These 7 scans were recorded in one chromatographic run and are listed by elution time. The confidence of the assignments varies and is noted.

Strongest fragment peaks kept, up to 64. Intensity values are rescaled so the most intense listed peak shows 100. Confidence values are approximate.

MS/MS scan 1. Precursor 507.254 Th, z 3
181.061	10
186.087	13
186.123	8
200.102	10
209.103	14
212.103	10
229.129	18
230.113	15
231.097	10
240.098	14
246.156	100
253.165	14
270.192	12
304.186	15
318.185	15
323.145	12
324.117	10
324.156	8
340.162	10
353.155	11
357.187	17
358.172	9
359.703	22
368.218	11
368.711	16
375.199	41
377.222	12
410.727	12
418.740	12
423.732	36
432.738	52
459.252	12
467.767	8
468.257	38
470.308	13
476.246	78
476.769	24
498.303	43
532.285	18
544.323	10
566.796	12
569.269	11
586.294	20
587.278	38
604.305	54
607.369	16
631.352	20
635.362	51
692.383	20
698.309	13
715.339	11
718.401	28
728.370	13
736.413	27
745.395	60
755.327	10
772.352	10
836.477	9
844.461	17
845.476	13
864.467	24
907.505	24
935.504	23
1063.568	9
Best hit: NAHASGHVNSGVNVR via the M+1 peak
Match confidence: 0.85
Calculated mass: 1517.7447 Da; Protein match: T-complex protein 1 subunit delta (LMXM_21_1090, E9AV93); Position in protein: 493-507; Species: Leishmania mexicana
Assignments:
181.061	10 (?)
186.087	13 (b(2))
186.123	8 (?)
200.102	10 (?)
209.103	14 (?)
212.103	10 (?)
229.129	18 (?)
230.113	15 (?)
231.097	10 (?)
240.098	14 (?)
246.156	100 (?)
253.165	14 (?)
270.192	12 (?)
304.186	15 (?)
318.185	15 (?)
323.145	12 (b(3))
324.117	10 (?)
324.156	8 (?)
340.162	10 (?)
353.155	11 (?)
357.187	17 (?)
358.172	9 (?)
359.703	22 (?)
368.218	11 (?)
368.711	16 (?)
375.199	41 (?)
377.222	12 (?)
410.727	12 (?)
418.740	12 (?)
423.732	36 (?)
432.738	52 (?)
459.252	12 (?)
467.767	8 (?)
468.257	38 (?)
470.308	13 (?)
476.246	78 (?)
476.769	24 (?)
498.303	43 (?)
532.285	18 (?)
544.323	10 (y(5))
566.796	12 (?)
569.269	11 (?)
586.294	20 (?)
587.278	38 (?)
604.305	54 (?)
607.369	16 (?)
631.352	20 (y(6))
635.362	51 (?)
692.383	20 (?)
698.309	13 (?)
715.339	11 (?)
718.401	28 (?)
728.370	13 (y(7)-17)
736.413	27 (?)
745.395	60 (y(7))
755.327	10 (?)
772.352	10 (?)
836.477	9 (?)
844.461	17 (y(8))
845.476	13 (?)
864.467	24 (?)
907.505	24 (?)
935.504	23 (?)
1063.568	9 (?)

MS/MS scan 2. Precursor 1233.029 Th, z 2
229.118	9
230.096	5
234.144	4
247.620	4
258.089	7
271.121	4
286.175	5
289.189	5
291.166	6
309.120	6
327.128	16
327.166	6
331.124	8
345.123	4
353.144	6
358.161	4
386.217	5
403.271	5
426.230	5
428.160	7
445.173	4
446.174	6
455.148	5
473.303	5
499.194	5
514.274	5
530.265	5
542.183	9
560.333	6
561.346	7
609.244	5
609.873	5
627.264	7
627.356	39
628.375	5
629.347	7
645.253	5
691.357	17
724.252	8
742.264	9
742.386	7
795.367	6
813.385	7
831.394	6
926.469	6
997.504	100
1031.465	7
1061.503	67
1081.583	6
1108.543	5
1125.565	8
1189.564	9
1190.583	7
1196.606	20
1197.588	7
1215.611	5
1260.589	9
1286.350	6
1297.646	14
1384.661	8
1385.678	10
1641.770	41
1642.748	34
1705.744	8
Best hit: EASGADNNPC[+57.0215]STAQPSADLQQM[+15.9949]R via the M+1 peak
Match confidence: 0.85
Calculated mass: 2463.0391 Da; Protein match: Soluble NSF attachment protein, SNAP family protein (LMXM_02_0310, E9AJJ4); Position in protein: 108-130; Species: Leishmania mexicana
Assignments:
229.118	9 (?)
230.096	5 (?)
234.144	4 (?)
247.620	4 (?)
258.089	7 (?)
271.121	4 (?)
286.175	5 (?)
289.189	5 (?)
291.166	6 (?)
309.120	6 (?)
327.128	16 (b(4)-18)
327.166	6 (?)
331.124	8 (internal SGAD)
345.123	4 (internal PC[+57.0215]S)
353.144	6 (?)
358.161	4 (?)
386.217	5 (y(3)-64)
403.271	5 (?)
426.230	5 (?)
428.160	7 (?)
445.173	4 (?)
446.174	6 (?)
455.148	5 (?)
473.303	5 (?)
499.194	5 (?)
514.274	5 (y(4)-64)
530.265	5 (?)
542.183	9 (?)
560.333	6 (?)
561.346	7 (?)
609.244	5 (?)
609.873	5 (?)
627.264	7 (?)
627.356	39 (y(5)-64)
628.375	5 (?)
629.347	7 (?)
645.253	5 (b(7))
691.357	17 (y(5))
724.252	8 (?)
742.264	9 (b(8)-17)
742.386	7 (y(6)-64)
795.367	6 (?)
813.385	7 (?)
831.394	6 (?)
926.469	6 (?)
997.504	100 (y(9)-64)
1031.465	7 (?)
1061.503	67 (y(9))
1081.583	6 (?)
1108.543	5 (?)
1125.565	8 (y(10)-64)
1189.564	9 (y(10))
1190.583	7 (?)
1196.606	20 (y(11)-64)
1197.588	7 (?)
1215.611	5 (?)
1260.589	9 (y(11))
1286.350	6 (?)
1297.646	14 (y(12)-64)
1384.661	8 (?)
1385.678	10 (?)
1641.770	41 (y(15)-64)
1642.748	34 (?)
1705.744	8 (y(15))

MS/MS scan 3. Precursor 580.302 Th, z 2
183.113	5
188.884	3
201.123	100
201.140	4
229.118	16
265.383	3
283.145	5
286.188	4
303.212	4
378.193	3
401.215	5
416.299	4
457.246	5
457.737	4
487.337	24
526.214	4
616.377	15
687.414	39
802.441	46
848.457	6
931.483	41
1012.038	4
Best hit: DLEDAEALKR
Match confidence: 0.99
Calculated mass: 1158.5881 Da; Protein match: Paraflagellar rod protein 2C (LMXM_16_1430, E9AQV6); Position in protein: 377-386; Species: Leishmania mexicana; Cleavage: one end was not made by the enzyme
Assignments:
183.113	5 (?)
188.884	3 (?)
201.123	100 (a(2))
201.140	4 (?)
229.118	16 (b(2))
265.383	3 (?)
283.145	5 (?)
286.188	4 (y(2)-17)
303.212	4 (y(2))
378.193	3 (?)
401.215	5 (?)
416.299	4 (y(3))
457.246	5 (?)
457.737	4 (y(8)-17^2)
487.337	24 (y(4))
526.214	4 (b(5)-18)
616.377	15 (y(5))
687.414	39 (y(6))
802.441	46 (y(7))
848.457	6 (?)
931.483	41 (y(8))
1012.038	4 (?)

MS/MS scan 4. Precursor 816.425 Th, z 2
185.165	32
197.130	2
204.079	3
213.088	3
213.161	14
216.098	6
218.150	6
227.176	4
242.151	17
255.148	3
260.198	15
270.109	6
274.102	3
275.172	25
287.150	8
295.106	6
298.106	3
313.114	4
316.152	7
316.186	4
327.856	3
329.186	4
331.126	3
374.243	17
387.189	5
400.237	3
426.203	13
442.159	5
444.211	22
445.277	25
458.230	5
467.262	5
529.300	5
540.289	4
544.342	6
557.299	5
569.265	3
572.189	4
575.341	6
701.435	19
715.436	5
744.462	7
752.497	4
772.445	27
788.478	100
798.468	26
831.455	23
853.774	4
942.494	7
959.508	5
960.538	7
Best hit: VLGDGTEQGTEVAVGAK via the M+1 peak
Match confidence: 0.99
Calculated mass: 1629.8210 Da; Protein match: Calcium motive p-type ATPase (LMXM_34_2080, E9B686); Position in protein: 158-174; Species: Leishmania mexicana
Assignments:
185.165	32 (a(2))
197.130	2 (?)
204.079	3 (?)
213.088	3 (?)
213.161	14 (b(2))
216.098	6 (?)
218.150	6 (y(2))
227.176	4 (?)
242.151	17 (?)
255.148	3 (?)
260.198	15 (?)
270.109	6 (?)
274.102	3 (internal DGT)
275.172	25 (y(3))
287.150	8 (?)
295.106	6 (?)
298.106	3 (?)
313.114	4 (?)
316.152	7 (?)
316.186	4 (?)
327.856	3 (?)
329.186	4 (?)
331.126	3 (internal GDGT)
374.243	17 (y(4))
387.189	5 (internal GTEV)
400.237	3 (?)
426.203	13 (?)
442.159	5 (?)
444.211	22 (?)
445.277	25 (y(5))
458.230	5 (?)
467.262	5 (?)
529.300	5 (?)
540.289	4 (?)
544.342	6 (y(6))
557.299	5 (?)
569.265	3 (?)
572.189	4 (?)
575.341	6 (?)
701.435	19 (?)
715.436	5 (?)
744.462	7 (?)
752.497	4 (?)
772.445	27 (?)
788.478	100 (?)
798.468	26 (?)
831.455	23 (y(9))
853.774	4 (?)
942.494	7 (y(10)-17)
959.508	5 (y(10))
960.538	7 (?)

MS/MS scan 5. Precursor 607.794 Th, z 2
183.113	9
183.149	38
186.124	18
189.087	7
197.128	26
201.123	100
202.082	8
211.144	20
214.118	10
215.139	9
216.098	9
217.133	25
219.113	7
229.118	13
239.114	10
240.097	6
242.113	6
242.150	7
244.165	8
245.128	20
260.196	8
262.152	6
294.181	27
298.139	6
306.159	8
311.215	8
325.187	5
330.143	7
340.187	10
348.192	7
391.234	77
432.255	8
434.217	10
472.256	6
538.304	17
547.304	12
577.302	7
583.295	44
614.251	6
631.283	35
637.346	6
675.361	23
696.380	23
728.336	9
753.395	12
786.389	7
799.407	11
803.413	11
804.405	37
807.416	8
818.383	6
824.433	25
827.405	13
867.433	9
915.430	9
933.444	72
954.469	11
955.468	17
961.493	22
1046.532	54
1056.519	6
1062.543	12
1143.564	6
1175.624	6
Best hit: SATSNSQFPFK via the M+1 peak
Match confidence: 0.98
Calculated mass: 1212.5775 Da; Protein match: Uncharacterized protein (LMXM_29_0900, E9B0L9); Position in protein: 120-130; Species: Leishmania mexicana
Assignments:
183.113	9 (?)
183.149	38 (?)
186.124	18 (?)
189.087	7 (?)
197.128	26 (?)
201.123	100 (?)
202.082	8 (?)
211.144	20 (?)
214.118	10 (?)
215.139	9 (?)
216.098	9 (?)
217.133	25 (?)
219.113	7 (?)
229.118	13 (?)
239.114	10 (?)
240.097	6 (?)
242.113	6 (b(3)-18)
242.150	7 (?)
244.165	8 (?)
245.128	20 (?)
260.196	8 (?)
262.152	6 (?)
294.181	27 (y(2))
298.139	6 (?)
306.159	8 (?)
311.215	8 (?)
325.187	5 (?)
330.143	7 (?)
340.187	10 (?)
348.192	7 (?)
391.234	77 (y(3))
432.255	8 (?)
434.217	10 (y(7)^2)
472.256	6 (?)
538.304	17 (y(4))
547.304	12 (?)
577.302	7 (?)
583.295	44 (?)
614.251	6 (?)
631.283	35 (?)
637.346	6 (?)
675.361	23 (?)
696.380	23 (?)
728.336	9 (?)
753.395	12 (y(6))
786.389	7 (?)
799.407	11 (?)
803.413	11 (?)
804.405	37 (?)
807.416	8 (?)
818.383	6 (?)
824.433	25 (?)
827.405	13 (?)
867.433	9 (y(7))
915.430	9 (?)
933.444	72 (?)
954.469	11 (y(8))
955.468	17 (y(8) M+1)
961.493	22 (?)
1046.532	54 (?)
1056.519	6 (?)
1062.543	12 (?)
1143.564	6 (?)
1175.624	6 (?)

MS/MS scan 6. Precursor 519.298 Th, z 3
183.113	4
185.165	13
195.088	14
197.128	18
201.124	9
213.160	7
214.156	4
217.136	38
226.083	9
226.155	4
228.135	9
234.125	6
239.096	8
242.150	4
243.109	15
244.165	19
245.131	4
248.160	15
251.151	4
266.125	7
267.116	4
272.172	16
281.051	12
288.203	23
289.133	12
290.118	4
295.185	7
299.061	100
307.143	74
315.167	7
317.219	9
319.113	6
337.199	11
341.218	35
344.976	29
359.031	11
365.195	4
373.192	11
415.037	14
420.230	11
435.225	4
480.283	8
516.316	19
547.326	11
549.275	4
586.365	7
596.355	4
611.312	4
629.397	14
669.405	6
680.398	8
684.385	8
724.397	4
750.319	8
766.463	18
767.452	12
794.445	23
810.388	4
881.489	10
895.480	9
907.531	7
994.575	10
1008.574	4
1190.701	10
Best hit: VAGHPVIDHLVEIR via the M+1 peak
Match confidence: 0.99
Calculated mass: 1553.8678 Da; Protein match: Sas10 C-terminal domain-containing protein (LMXM_28_0720, E9AZN4); Position in protein: 231-244; Species: Leishmania mexicana
Assignments:
183.113	4 (?)
185.165	13 (?)
195.088	14 (?)
197.128	18 (?)
201.124	9 (?)
213.160	7 (?)
214.156	4 (?)
217.136	38 (?)
226.083	9 (?)
226.155	4 (?)
228.135	9 (b(3))
234.125	6 (?)
239.096	8 (?)
242.150	4 (?)
243.109	15 (?)
244.165	19 (?)
245.131	4 (?)
248.160	15 (?)
251.151	4 (?)
266.125	7 (?)
267.116	4 (?)
272.172	16 (?)
281.051	12 (?)
288.203	23 (y(2))
289.133	12 (?)
290.118	4 (?)
295.185	7 (?)
299.061	100 (?)
307.143	74 (?)
315.167	7 (?)
317.219	9 (?)
319.113	6 (?)
337.199	11 (a(4))
341.218	35 (?)
344.976	29 (?)
359.031	11 (?)
365.195	4 (b(4))
373.192	11 (?)
415.037	14 (?)
420.230	11 (?)
435.225	4 (?)
480.283	8 (?)
516.316	19 (y(4))
547.326	11 (y(9)^2)
549.275	4 (?)
586.365	7 (?)
596.355	4 (?)
611.312	4 (?)
629.397	14 (y(5))
669.405	6 (?)
680.398	8 (?)
684.385	8 (y(12)-17^2)
724.397	4 (?)
750.319	8 (?)
766.463	18 (y(6))
767.452	12 (?)
794.445	23 (?)
810.388	4 (?)
881.489	10 (y(7))
895.480	9 (?)
907.531	7 (?)
994.575	10 (y(8))
1008.574	4 (?)
1190.701	10 (y(10))

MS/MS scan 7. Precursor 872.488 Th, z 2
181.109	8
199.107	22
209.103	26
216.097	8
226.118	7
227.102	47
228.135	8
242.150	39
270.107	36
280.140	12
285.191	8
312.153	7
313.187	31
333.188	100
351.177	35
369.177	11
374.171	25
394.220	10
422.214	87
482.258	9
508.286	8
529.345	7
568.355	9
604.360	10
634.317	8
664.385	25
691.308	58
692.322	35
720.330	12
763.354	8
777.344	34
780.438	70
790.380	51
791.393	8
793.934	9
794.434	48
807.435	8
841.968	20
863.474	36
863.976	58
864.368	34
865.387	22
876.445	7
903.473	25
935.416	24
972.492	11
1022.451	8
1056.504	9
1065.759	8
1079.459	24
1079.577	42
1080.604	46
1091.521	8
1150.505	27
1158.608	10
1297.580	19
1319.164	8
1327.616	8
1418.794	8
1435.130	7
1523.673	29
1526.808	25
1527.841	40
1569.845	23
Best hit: AVAAVRPDLADVSFRR via the M+1 peak
Match confidence: 0.65
Assignments:
181.109	8 (?)
199.107	22 (?)
209.103	26 (?)
216.097	8 (?)
226.118	7 (?)
227.102	47 (?)
228.135	8 (?)
242.150	39 (b(3))
270.107	36 (?)
280.140	12 (?)
285.191	8 (a(4))
312.153	7 (?)
313.187	31 (b(4))
333.188	100 (?)
351.177	35 (?)
369.177	11 (?)
374.171	25 (?)
394.220	10 (?)
422.214	87 (?)
482.258	9 (?)
508.286	8 (?)
529.345	7 (?)
568.355	9 (b(6))
604.360	10 (?)
634.317	8 (?)
664.385	25 (y(5))
691.308	58 (?)
692.322	35 (?)
720.330	12 (?)
763.354	8 (?)
777.344	34 (?)
780.438	70 (b(8))
790.380	51 (?)
791.393	8 (?)
793.934	9 (?)
794.434	48 (?)
807.435	8 (?)
841.968	20 (?)
863.474	36 (precursor-17^2)
863.976	58 (precursor-17^2 M+1)
864.368	34 (?)
865.387	22 (?)
876.445	7 (?)
903.473	25 (?)
935.416	24 (?)
972.492	11 (?)
1022.451	8 (?)
1056.504	9 (?)
1065.759	8 (?)
1079.459	24 (?)
1079.577	42 (b(11))
1080.604	46 (?)
1091.521	8 (?)
1150.505	27 (?)
1158.608	10 (y(10)-17)
1297.580	19 (?)
1319.164	8 (?)
1327.616	8 (?)
1418.794	8 (?)
1435.130	7 (?)
1523.673	29 (?)
1526.808	25 (?)
1527.841	40 (?)
1569.845	23 (?)

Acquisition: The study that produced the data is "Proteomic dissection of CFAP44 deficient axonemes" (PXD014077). Sample: Leishmania mexicana MHOM/GT/2001/U1103. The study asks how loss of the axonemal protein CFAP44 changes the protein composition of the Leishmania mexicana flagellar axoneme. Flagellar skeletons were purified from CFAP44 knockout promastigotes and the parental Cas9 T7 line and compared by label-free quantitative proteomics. Experimental condition: strain: MHOM/GT/2001/U1103 Cas9 T7; material: flagellar skeletons (axonemes) of promastigotes; genotype: parental (Cas9 T7); extract: detergent- and salt-insoluble flagellar skeleton fraction. Protein cleavage by trypsin. Note that the data were acquired on Q Exactive with HCD fragmentation.